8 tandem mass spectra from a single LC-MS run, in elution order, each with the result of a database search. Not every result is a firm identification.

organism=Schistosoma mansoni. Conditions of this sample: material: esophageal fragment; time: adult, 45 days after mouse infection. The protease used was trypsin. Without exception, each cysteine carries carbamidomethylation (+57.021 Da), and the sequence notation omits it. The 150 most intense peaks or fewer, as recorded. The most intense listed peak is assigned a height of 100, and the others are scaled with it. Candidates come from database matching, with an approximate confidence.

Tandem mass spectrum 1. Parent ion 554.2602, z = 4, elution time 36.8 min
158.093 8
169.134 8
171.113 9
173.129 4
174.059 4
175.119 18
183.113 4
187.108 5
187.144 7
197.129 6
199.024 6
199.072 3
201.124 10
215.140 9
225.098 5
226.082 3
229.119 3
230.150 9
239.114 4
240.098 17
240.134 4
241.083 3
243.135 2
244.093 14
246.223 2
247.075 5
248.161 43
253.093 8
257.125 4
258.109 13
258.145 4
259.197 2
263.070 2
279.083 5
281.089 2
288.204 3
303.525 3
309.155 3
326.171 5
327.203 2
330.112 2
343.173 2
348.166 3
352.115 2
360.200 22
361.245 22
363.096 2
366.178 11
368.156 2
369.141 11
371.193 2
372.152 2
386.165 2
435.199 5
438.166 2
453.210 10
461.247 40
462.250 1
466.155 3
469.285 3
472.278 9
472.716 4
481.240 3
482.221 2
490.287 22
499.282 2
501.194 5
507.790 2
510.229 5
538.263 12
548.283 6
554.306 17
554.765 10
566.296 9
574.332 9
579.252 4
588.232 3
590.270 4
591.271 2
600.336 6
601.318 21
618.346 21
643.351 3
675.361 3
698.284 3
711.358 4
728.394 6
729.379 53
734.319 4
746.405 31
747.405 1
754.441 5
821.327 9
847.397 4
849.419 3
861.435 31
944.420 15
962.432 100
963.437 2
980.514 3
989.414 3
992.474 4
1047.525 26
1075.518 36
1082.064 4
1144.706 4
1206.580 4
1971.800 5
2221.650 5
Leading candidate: LDHSIHDSGLM[+15.9949]MDQQEITK
Match probability: 95%
Other possibilities: LDHSIHDSGLMM[+15.9949]DQQEITK, 5%
Localization is not certain.
PTMs: oxidation on M11 | Molecular formula: C91H148N26O34S2 | Monoisotopic mass: 2213.0093 Da | Measured neutral mass: 2213.012 Da | Residues the ladder does not order: L1-D2, H6-G9, T18-K19
Marked peaks under the best match: int. GL 171.113; int. IT-CO 187.144; int. IT-H2O 197.129; a2 201.124; int. IT 215.140; int. HS 225.098; b2 229.119; y2-H2O 230.150; int. QE-H2O 240.098; int. SGL-H2O 240.134; int. EI 243.135; int. DQ 244.093; int. MD 247.075; y2 248.161; int. DH 253.093; int. QQ 257.125; int. QE 258.109; int. SGL 258.145; int. M[+15.9949]M 279.083; b6-H2O++ 343.173; b3-H2O 348.166; y3 361.245; b3 366.178; int. QQE-H2O 368.156; int. QEI 371.193; int. DQQ 372.152; int. QQE 386.165; b4-H2O 435.199; b4 453.210; y4-H2O 472.278; b9-H2O++ 472.716; y4 490.287; int. DQQE 501.194; b10++ 538.263; b5-H2O 548.283; b5 566.296; y5-H2O 600.336; y5-NH3 601.318; y5 618.346; y6-H2O 728.394; y6-NH3 729.379; y6 746.405; y6 M+1 747.405; y7 861.435; b9-H2O 944.420; b9 962.432; b9 M+1 963.437; y8 992.474; a10 1047.525; b10 1075.518

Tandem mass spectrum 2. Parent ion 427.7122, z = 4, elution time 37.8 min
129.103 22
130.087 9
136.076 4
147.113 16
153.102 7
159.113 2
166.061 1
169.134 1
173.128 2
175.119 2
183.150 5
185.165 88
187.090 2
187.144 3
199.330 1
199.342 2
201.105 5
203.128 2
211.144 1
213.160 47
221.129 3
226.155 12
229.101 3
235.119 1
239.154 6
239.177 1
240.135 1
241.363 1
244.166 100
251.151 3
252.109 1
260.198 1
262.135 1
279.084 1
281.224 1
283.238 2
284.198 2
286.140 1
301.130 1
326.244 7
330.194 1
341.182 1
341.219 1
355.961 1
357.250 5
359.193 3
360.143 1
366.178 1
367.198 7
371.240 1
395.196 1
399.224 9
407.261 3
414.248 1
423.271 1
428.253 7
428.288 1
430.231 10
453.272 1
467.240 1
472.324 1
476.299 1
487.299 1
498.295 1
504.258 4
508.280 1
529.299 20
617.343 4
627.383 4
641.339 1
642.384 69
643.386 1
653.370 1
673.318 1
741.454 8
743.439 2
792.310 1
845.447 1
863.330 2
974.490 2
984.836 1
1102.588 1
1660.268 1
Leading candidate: VPMM[+15.9949]MKEEVLHYGK
Match probability: 30%
Other possibilities: VPM[+15.9949]MMKEEVLHYGK, 30%; VPMMM[+15.9949]KEEVLHYGK, 25%
Localization is not certain.
Measured neutral mass: 1706.820 Da
Marked peaks under the best match: y1-H2O 129.103; y1-NH3 130.087; immonium Y 136.076; y1 147.113; a2 169.134; y3 367.198; y4 504.258; y5 617.343; y7 845.447; y8 974.490; y9 1102.588

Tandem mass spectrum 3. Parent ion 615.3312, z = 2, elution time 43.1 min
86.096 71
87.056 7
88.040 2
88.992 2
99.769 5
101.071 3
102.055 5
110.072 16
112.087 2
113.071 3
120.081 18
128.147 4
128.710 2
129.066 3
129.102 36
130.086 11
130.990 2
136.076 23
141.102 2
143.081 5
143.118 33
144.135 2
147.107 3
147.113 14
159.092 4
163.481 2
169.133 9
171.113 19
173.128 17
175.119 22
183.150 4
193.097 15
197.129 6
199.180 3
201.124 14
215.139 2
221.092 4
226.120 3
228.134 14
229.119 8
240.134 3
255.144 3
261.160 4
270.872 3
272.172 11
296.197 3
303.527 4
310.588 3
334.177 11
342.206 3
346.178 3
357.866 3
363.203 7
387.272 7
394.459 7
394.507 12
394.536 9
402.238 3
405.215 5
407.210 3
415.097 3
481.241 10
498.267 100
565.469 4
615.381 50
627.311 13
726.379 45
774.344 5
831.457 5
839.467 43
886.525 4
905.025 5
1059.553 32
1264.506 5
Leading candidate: AVGYLVEPPER
Match probability: 98%
Other possibilities: none
PTMs: none | Molecular formula: C56H88N14O17 | Monoisotopic mass: 1228.6452 Da | Measured neutral mass: 1228.648 Da | Residues the ladder does not order: A1-V2, P8-E10
Marked peaks: immonium L/I 86.096; immonium E 102.055; immonium R-NH3 112.087; immonium Y 136.076; a2 143.118; b2 171.113; y1 175.119; int. GY-CO 193.097; int. VE-CO 201.124; int. GY 221.092; b3 228.134; int. VE 229.119; int. GYL 334.177; int. LVE 342.206; y4-NH3 481.241; y4 498.267; y5 627.311; y6 726.379; y7 839.467; y9 1059.553

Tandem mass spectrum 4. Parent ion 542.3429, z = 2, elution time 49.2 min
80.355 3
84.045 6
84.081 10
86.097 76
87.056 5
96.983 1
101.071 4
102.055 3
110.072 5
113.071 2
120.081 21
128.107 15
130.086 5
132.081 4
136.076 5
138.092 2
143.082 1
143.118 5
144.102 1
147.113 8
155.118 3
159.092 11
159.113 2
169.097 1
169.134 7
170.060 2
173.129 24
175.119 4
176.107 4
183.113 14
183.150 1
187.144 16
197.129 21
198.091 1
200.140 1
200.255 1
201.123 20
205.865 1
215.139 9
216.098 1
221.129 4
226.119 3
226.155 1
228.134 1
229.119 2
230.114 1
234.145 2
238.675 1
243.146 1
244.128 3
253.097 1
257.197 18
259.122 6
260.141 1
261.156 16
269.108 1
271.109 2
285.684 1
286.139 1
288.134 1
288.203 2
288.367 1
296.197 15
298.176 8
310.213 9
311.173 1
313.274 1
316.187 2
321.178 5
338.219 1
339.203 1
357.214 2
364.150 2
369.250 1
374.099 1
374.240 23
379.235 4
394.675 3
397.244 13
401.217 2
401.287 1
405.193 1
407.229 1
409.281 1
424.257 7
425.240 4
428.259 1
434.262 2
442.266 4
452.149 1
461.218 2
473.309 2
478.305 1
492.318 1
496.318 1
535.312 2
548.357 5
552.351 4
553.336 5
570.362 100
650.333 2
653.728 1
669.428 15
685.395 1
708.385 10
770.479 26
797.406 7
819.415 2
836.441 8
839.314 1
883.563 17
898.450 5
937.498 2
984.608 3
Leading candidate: VTLTVPVINK
Match probability: 99%
Other possibilities: none
PTMs: none | Molecular formula: C50H90N12O14 | Monoisotopic mass: 1082.6699 Da | Taxon: Schistosoma mansoni | Measured neutral mass: 1082.671 Da | Residues the ladder does not order: none
Marked peaks: immonium K-NH3 84.081; immonium L/I 86.097; immonium N 87.056; y1-NH3 130.086; y1 147.113; int. VP-CO 169.134; a2 173.129; b2-H2O 183.113; int. TL-CO 187.144; int. VP 197.129; int. IN-CO 200.140; b2 201.123; int. TL 215.139; int. IN 228.134; y2-H2O 243.146; y2-NH3 244.128; y2 261.156; y5++ 285.684; b3-H2O 296.197; int. TVP 298.176; int. PVI 310.213; int. TLT 316.187; y3-NH3 357.214; y3 374.240; b4-H2O 397.244; int. VPVI 409.281; int. PVIN 424.257; y4 473.309; b5-H2O 496.318; y5-NH3 553.336; y5 570.362; y6 669.428; y7 770.479; y8 883.563; y9 984.608
Probable second peptide in the scan: FTQCFILR (2+), giving y1 175.119; y2 288.203; y3 401.287; y4 548.357; y5 708.385; y6 836.441; y7 937.498

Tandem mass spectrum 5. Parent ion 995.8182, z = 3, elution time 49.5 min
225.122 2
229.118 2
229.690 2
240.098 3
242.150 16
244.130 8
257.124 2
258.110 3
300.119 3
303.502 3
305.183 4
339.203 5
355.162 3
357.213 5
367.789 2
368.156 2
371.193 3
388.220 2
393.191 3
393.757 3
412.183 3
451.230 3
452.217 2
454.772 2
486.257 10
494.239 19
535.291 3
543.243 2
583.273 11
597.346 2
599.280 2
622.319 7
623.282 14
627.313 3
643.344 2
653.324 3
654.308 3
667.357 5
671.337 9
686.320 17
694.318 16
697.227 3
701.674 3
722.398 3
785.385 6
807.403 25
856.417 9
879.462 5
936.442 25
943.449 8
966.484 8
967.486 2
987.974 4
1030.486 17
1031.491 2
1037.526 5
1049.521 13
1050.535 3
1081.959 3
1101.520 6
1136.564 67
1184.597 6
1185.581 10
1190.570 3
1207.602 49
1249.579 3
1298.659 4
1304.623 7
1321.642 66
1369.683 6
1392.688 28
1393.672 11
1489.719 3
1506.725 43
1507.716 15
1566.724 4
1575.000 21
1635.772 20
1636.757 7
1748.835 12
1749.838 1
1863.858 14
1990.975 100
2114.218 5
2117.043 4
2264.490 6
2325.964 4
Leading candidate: LQEQQQQLHSTVSTEFASSAVSFM[+15.9949]GTK
Match probability: 99%
Other possibilities: none
PTMs: oxidation on M24 | Molecular formula: C127H201N35O46S | Monoisotopic mass: 2984.4186 Da | Taxon: Schistosoma mansoni | Measured neutral mass: 2984.433 Da | Residues the ladder does not order: L1-Q2, Q6-T11, V12-F16, G25-K27
Marked peaks: b2-NH3 225.122; b2 242.150; y3 305.183; b3 371.193; y4-CH4SO 388.220; y7++ 393.191; y4 452.217; y5 599.280; y6-CH4SO 622.319; b5 627.313; y6 686.320; y7 785.385; y8 856.417; y9 943.449; y10-CH4SO 966.484; y10-CH4SO M+1 967.486; y10 1030.486; y10 M+1 1031.491; y11-CH4SO 1037.526; y11 1101.520; y12-CH4SO 1184.597; b22-NH3++ 1185.581; b11-NH3 1304.623; b11 1321.642; b13-H2O 1489.719; y17-NH3 1748.835; y17-NH3 M+1 1749.838
Probable second peptide in the scan: KDLENANASLELAETSMR (2+), giving b2 244.130; b3 357.213; b4 486.257; y4 494.239; y5 623.282; b6 671.337; y6 694.318; y7 807.403; y8 936.442; y10 1136.564; y11 1207.602; b12 1298.659; y14 1506.725; y15 1635.772

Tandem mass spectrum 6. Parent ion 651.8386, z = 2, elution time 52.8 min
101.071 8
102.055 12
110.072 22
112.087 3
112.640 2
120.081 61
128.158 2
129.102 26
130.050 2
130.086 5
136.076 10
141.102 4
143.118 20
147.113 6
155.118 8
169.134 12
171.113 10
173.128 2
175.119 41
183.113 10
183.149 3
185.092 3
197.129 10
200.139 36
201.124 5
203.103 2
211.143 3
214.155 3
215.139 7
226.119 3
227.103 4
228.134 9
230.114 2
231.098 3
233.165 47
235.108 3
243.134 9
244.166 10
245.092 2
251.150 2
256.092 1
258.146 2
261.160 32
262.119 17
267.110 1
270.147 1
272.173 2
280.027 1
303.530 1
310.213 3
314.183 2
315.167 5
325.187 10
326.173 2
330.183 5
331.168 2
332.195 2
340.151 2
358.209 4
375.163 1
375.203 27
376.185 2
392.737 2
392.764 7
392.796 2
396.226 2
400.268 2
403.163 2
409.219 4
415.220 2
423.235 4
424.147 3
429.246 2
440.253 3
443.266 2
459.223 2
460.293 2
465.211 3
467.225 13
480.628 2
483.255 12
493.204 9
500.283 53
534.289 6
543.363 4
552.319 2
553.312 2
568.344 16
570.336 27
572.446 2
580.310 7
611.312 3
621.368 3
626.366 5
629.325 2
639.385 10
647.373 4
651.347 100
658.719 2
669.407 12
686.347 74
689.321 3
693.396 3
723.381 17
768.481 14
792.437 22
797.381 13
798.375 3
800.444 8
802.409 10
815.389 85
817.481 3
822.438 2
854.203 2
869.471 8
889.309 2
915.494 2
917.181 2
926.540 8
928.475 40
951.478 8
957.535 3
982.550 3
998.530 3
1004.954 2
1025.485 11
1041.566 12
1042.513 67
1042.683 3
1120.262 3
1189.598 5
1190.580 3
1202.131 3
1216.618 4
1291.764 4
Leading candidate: IFNIEGEPLDR
Match probability: 99%
Other possibilities: none
PTMs: none | Molecular formula: C58H91N15O19 | Monoisotopic mass: 1301.6616 Da | Taxon: Schistosoma mansoni | Measured neutral mass: 1301.663 Da | Residues the ladder does not order: I1-F2, P8-D10
Marked peaks: immonium E 102.055; immonium R-NH3 112.087; immonium F 120.081; y1 175.119; int. PL-CO 183.149; int. NI-CO 200.139; int. PL 211.143; int. IE-CO 215.139; int. EP 227.103; int. NI 228.134; a2 233.165; int. IE 243.134; b2 261.160; int. FN 262.119; y5++ 315.167; int. PLD 326.173; b3 375.203; y4-NH3 483.255; y4 500.283; y5-H2O 611.312; y5 629.325; y6 686.347; y7-H2O 797.381; y7 815.389; y8 928.475; y9-NH3 1025.485; y9 1042.513
Probable second peptide in the scan: VAPEEHPVLLTEAPLNPK (3+), giving y1 147.113; b2 171.113; y2 244.166; y3 358.209; y5 568.344; y6 639.385; y8 869.471; y12 1291.764

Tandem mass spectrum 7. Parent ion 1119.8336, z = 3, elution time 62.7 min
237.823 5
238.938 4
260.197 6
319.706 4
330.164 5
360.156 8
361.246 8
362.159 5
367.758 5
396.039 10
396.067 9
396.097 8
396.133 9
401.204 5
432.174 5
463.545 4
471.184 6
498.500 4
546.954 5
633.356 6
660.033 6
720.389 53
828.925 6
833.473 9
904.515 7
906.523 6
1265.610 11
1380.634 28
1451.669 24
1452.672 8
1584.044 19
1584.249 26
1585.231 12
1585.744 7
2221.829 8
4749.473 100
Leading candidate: DTNTGNPNPSMTVEFETAADCSNAISSNATLK
Match probability: 90%
Other possibilities: none
PTMs: only the fixed ones | Molecular formula: C136H217N39O56S2 | Monoisotopic mass: 3356.4773 Da | Taxon: Schistosoma mansoni | Measured neutral mass: 3356.479 Da | Residues the ladder does not order: D1-T4, G5-A18, C21-N23, S27-A29, L31-K32
Marked peaks: y2 260.197; int. TVE 330.164; y3 361.246; b4 432.174; b5-H2O 471.184; y6 633.356; y7 720.389; y8 833.473; y9 904.515; y12 1265.610; y13 1380.634; y14 1451.669; y14 M+1 1452.672

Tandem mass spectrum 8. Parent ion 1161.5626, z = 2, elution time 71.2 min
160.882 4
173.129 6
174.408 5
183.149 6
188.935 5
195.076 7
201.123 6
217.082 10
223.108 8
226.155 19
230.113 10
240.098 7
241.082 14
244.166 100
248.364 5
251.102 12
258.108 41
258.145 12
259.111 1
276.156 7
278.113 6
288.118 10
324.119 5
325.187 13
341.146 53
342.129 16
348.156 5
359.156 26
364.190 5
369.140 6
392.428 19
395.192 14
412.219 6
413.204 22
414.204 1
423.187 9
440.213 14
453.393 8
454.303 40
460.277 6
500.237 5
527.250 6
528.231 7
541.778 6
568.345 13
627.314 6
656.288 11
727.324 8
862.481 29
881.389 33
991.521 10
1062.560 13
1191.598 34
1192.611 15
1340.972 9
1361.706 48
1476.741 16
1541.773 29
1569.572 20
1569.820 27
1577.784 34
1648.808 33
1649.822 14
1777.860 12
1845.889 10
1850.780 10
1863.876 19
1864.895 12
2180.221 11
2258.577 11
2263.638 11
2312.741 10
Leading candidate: QETVSEATDGIEAEFFNPIPK
Match probability: 99%
Other possibilities: none
PTMs: none | Molecular formula: C103H156N24O37 | Monoisotopic mass: 2321.1063 Da | Taxon: Schistosoma mansoni | Measured neutral mass: 2321.111 Da | Residues the ladder does not order: Q1-E2, V4-S5, G10-I11, P18-I19, P20-K21
Marked peaks: int. TV-CO 173.129; int. TV 201.123; int. SE 217.082; y2-H2O 226.155; a2 230.113; b2-H2O 240.098; b2-NH3 241.082; y2 244.166; b2 258.108; b2 M+1 259.111; int. SEA 288.118; int. NPI 325.187; b3-H2O 341.146; b3-NH3 342.129; int. AEF 348.156; b3 359.156; b4-H2O 440.213; y4 454.303; b5-H2O 527.250; b5-NH3 528.231; y5 568.345; b6-H2O 656.288; b7-H2O 727.324; y7 862.481; y8 991.521; y9 1062.560; y10 1191.598; y10 M+1 1192.611; y12 1361.706; y13 1476.741; y14 1577.784; y15 1648.808; y15 M+1 1649.822; y16 1777.860